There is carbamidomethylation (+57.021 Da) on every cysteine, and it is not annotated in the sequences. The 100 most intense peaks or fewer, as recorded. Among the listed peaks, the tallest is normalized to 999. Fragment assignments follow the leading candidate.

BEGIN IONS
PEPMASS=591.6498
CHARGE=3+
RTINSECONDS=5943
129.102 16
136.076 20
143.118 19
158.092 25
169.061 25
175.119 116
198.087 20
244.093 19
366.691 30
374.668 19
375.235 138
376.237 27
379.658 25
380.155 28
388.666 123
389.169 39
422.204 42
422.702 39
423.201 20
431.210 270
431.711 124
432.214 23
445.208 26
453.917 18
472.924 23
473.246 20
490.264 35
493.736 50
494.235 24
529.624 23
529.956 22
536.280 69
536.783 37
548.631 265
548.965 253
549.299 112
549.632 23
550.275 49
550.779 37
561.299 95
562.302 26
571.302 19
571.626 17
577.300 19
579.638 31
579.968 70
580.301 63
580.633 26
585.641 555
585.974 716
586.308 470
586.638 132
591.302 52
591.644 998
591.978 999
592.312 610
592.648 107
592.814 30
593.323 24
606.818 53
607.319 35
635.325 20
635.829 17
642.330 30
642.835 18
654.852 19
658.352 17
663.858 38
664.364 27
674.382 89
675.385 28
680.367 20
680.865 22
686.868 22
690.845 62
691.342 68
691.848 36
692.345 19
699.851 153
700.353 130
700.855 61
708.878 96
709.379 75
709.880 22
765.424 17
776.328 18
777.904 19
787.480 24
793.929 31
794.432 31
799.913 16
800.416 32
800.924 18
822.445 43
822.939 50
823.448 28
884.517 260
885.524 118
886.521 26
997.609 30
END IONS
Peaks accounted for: none
Ranking: unknown

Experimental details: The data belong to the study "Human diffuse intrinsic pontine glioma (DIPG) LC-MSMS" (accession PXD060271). The sample comes from Homo sapiens. Digestion of the proteins employed trypsin. For these measurements the instrument was Q Exactive HF and fragmentation was done by HCD.